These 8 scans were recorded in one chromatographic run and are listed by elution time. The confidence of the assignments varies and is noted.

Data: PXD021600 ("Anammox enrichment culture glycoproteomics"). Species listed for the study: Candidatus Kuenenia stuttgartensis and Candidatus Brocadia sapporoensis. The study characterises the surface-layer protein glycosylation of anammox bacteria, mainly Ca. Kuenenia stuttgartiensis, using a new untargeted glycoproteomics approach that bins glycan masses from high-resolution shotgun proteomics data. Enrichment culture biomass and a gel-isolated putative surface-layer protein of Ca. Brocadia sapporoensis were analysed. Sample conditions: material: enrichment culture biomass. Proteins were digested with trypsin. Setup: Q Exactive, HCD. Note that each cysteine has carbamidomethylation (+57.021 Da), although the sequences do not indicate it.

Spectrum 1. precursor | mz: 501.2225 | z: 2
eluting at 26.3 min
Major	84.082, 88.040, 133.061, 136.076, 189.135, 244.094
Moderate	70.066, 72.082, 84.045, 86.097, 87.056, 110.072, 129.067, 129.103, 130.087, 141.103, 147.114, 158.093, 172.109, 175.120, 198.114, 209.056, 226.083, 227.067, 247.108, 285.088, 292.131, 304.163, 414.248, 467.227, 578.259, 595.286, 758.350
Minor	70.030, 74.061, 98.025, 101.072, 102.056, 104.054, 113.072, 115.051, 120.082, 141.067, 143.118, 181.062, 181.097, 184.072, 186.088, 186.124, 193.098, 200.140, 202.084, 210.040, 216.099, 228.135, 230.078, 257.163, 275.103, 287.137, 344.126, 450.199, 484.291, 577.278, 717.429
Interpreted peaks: {"189.135": "y1 +R(me)", "304.163": "y2 +D", "467.227": "y3 +Y", "595.286": "y4 +Q", "758.350": "y5 +Y", "244.094": "b2 +DQ", "172.109": "y1-17", "287.137": "y2-17", "450.199": "y3-17", "577.278": "y4-18", "578.259": "y4-17", "226.083": "b2-18", "227.067": "b2-17", "88.040": "a1", "216.099": "a2", "84.045": "Q-17 immonium", "101.072": "Q immonium", "136.076": "Y immonium"}
What it could be:
- DQYQYDR(me) [45%]
- DQYQYD(me)R [40%]
The site of the modification is ambiguous.

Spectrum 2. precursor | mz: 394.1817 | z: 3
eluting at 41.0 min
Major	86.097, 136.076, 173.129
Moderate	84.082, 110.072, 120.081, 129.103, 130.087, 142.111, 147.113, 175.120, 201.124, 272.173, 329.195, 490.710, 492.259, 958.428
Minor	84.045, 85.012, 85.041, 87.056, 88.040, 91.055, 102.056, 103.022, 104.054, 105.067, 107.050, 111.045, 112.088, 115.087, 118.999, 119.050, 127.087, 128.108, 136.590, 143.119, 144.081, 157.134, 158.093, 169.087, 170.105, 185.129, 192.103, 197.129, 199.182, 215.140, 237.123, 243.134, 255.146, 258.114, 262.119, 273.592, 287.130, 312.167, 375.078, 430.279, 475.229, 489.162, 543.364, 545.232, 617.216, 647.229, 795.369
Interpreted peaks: {"175.120": "y1 +R", "272.173": "y2 +P", "136.590": "y2(2+)", "329.195": "y3 +G", "492.259": "y4 +Y", "490.710": "y8(2+)", "201.124": "b2 +SI", "158.093": "y1-17", "255.146": "y2-17", "312.167": "y3-17", "475.229": "y4-17", "173.129": "a2", "489.162": "YTSD(na) internal", "86.097": "L/I immonium", "112.088": "R-17 immonium", "136.076": "Y immonium"}
What it could be:
- SIYTSDYGPR plus a sodium ion in place of a proton (+21.982 Da), site not determined [90%]

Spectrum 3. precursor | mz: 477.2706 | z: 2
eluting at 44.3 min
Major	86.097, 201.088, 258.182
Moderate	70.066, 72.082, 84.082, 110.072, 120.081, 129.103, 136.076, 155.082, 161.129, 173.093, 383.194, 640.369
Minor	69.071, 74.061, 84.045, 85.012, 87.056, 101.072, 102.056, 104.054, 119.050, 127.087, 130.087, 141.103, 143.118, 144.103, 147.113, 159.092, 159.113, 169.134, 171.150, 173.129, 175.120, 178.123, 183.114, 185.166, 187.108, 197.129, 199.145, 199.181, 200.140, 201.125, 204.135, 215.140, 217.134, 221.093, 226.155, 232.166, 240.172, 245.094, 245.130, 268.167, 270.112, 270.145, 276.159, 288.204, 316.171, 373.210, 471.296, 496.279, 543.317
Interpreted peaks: no assignments
What it could be: no peptide assigned

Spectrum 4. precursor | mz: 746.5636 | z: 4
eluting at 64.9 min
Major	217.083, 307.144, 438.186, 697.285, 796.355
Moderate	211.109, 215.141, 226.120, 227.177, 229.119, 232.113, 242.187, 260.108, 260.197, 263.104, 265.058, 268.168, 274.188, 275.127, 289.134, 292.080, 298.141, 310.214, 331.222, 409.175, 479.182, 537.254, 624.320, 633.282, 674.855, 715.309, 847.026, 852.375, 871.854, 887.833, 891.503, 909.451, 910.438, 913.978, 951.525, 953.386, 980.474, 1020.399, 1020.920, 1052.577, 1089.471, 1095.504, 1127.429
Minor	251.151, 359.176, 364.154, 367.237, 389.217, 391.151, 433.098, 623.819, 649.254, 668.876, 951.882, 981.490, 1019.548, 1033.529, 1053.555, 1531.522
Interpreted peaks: {"307.144": "y2 +CK", "438.186": "y3 +M", "537.254": "y4 +V", "697.285": "y5 +C", "796.355": "y6 +V", "980.474": "y8 +AL", "1095.504": "y9 +D", "951.882": "y15(2+)", "229.119": "b2 +EV", "289.134": "y2-18", "211.109": "b2-18", "298.141": "b3-18", "217.083": "SE internal", "232.113": "VC-28 internal", "260.108": "VC internal", "263.104": "FD internal", "275.127": "HH internal", "292.080": "MC internal", "359.176": "VCV internal", "364.154": "SEF internal", "391.151": "CVM internal", "479.182": "SEFD internal"}
What it could be:
- EVSEFDVHHCDECDKDALVCVMCK at M+1 [99%]
Chemical formula: C121H188N34O44S5

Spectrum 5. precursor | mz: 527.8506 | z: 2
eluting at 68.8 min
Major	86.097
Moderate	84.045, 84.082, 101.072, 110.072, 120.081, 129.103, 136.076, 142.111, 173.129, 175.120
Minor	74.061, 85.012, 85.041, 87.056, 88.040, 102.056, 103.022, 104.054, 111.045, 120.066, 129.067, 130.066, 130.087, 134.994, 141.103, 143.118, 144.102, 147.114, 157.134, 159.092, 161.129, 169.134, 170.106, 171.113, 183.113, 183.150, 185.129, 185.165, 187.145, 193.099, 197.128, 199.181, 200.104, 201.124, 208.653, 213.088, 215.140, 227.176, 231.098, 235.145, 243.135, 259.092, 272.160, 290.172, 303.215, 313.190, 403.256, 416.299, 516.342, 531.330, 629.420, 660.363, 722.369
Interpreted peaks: {"147.114": "y1 +K", "290.172": "y2 +E(me)", "403.256": "y3 +L", "516.342": "y4 +L", "185.129": "b2 +IA", "313.190": "b3 +Q", "129.103": "y1-18", "130.087": "y1-17", "272.160": "y2-18", "157.134": "a2", "84.045": "Q-17 immonium", "84.082": "K-17 immonium", "86.097": "L/I immonium", "101.072": "Q immonium"}
What it could be:
- IAQILLLE(me)K [75%]
- another sequence or form [25%]

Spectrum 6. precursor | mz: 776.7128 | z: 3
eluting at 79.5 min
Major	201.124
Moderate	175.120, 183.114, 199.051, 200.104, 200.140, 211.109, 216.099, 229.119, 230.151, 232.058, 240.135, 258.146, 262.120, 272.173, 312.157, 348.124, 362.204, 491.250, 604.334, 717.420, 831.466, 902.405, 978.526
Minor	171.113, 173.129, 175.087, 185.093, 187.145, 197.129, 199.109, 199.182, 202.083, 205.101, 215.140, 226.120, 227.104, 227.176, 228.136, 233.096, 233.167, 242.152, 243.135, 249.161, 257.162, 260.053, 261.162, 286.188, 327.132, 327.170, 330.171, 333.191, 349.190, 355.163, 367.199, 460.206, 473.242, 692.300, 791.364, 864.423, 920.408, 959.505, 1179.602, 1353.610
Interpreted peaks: {"362.204": "y3 +SQK", "491.250": "y4 +E", "604.334": "y5 +I", "717.420": "y6 +I", "831.466": "y7 +N", "978.526": "y8 +F", "1179.602": "y10 +SN", "229.119": "b2 +EV", "330.171": "b3 +T", "920.408": "b8", "257.162": "y2-18", "258.146": "y2-17", "473.242": "y4-18", "211.109": "b2-18", "312.157": "b3-18", "902.405": "b8-18", "201.124": "a2", "199.182": "II-28 internal", "200.140": "NI-28 internal", "202.083": "SN internal", "205.101": "TM-28 internal", "215.140": "IE-28 internal", "216.099": "SQ internal", "227.176": "II internal", "228.136": "NI internal", "230.151": "TK internal", "233.096": "TM internal", "243.135": "IE internal", "262.120": "NF internal", "348.124": "TMD internal", "460.206": "DTKD internal"}
What it could be:
- EVTMDTKDVESNFNIIESQK at M+1 [99%]
Chemical formula: C98H159N25O38S

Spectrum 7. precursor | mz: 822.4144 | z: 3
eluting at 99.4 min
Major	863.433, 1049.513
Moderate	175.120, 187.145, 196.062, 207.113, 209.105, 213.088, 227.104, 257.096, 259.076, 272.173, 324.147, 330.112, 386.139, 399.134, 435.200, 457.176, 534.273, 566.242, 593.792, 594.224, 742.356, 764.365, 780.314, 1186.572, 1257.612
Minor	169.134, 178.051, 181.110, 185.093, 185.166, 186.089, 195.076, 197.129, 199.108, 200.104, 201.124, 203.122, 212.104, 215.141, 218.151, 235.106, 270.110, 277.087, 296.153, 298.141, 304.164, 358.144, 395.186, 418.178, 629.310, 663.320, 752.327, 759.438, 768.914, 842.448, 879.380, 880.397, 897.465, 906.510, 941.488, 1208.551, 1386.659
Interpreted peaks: {"218.151": "y2 +AK", "759.438": "y7", "906.510": "y8 +F", "941.488": "y17(2+)", "277.087": "b2 +EM(ox)", "201.124": "y2-17", "897.465": "y16-17(2+)", "213.088": "b2-64", "259.076": "b2-18", "330.112": "b3-18"}
What it could be:
- EM(ox)ASFAQFGSELDKFTQAQIAK at M+2 [60%]
- another sequence or form [40%]

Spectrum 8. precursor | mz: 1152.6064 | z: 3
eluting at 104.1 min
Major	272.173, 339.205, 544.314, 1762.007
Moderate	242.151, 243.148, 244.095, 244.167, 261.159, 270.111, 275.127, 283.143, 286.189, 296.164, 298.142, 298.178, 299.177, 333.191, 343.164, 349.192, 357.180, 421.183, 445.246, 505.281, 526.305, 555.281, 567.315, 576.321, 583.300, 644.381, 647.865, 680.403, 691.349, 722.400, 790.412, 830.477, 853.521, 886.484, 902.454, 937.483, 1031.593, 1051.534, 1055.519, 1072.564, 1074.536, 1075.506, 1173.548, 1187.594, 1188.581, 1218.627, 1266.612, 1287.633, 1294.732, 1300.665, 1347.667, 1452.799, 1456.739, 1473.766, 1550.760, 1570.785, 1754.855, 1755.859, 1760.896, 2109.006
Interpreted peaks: {"349.192": "y3 +MAK", "576.321": "y5 +NL", "691.349": "y6 +D", "790.412": "y7 +V", "937.483": "y8 +F", "1051.534": "y9 +N", "1266.612": "y11 +NT", "1550.760": "y14 +GNI", "2109.006": "y19", "722.400": "b13(2+)", "445.246": "y4-17", "1456.739": "y26-17(2+)", "298.178": "b3-18", "886.484": "b16-18(2+)", "244.095": "AN(deam)G internal", "339.205": "PLQ internal", "343.164": "DNL internal", "357.180": "QLD internal", "567.315": "PLQLD internal", "680.403": "PLQLDL internal"}
What it could be:
- TTIPLQLDLITHPQFAN(deam)GNINTNFVDNLMAK at M+1 [45%]
- TTIPLQLDLITHPQFANGNINTNFVDNLMAK at M+2 [35%]
- another sequence or form [20%]
A deamidated peptide is hard to tell from a heavier isotope of the unmodified one.